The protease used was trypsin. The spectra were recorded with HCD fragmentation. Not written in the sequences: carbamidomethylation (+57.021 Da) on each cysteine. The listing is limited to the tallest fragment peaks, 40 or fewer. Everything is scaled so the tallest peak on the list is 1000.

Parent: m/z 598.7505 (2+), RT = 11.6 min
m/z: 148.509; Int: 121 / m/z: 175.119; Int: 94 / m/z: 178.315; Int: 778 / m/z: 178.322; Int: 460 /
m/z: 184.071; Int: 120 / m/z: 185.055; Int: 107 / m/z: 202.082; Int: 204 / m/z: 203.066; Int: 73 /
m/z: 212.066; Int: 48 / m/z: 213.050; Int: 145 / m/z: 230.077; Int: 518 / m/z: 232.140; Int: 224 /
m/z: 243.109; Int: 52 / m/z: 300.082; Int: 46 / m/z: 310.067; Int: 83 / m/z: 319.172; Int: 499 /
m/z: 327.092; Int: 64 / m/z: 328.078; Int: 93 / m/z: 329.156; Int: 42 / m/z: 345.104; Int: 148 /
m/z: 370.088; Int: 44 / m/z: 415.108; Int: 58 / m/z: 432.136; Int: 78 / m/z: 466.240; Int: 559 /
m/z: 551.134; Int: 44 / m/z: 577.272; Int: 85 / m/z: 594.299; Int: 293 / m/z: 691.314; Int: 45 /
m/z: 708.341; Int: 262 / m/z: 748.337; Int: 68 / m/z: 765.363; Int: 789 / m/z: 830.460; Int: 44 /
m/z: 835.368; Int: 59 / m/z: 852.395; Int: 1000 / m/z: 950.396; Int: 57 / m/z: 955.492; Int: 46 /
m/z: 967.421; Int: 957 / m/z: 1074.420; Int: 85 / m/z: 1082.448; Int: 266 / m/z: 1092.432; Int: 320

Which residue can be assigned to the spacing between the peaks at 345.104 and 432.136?
Gap 87.032: serine (S), residue mass 87.032.

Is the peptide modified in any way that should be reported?
No modification to report.

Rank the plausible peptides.
NDDSGNQFSGR
Conf.: 0.99

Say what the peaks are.
175.119: y1; 185.055: internal DS-H2O; 202.082: a2; 203.066: internal DS; 212.066: b2-H2O; 213.050: b2-NH3; 230.077: b2; 232.140: y2; 243.109: internal NQ; 319.172: y3; 327.092: b3-H2O; 328.078: b3-NH3; 345.104: b3; 415.108: b4-NH3; 432.136: b4; 466.240: y4; 577.272: y5-NH3; 594.299: y5; 691.314: y6-NH3; 708.341: y6; 748.337: y7-NH3; 765.363: y7; 835.368: y8-NH3; 852.395: y8; 950.396: y9-NH3; 967.421: y9; 1082.448: y10

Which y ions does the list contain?
y1, y2, y3, y4, y5, y6, y7, y8, y9 and y10.

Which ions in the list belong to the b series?
b2, b3 and b4.

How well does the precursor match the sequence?
The m/z should be 598.7500 in theory, so the error is +0.9 ppm.

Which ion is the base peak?
Ion: y8. m/z: 852.395. Corresponds to the last 8 residues (SGNQFSGR), charge 1+.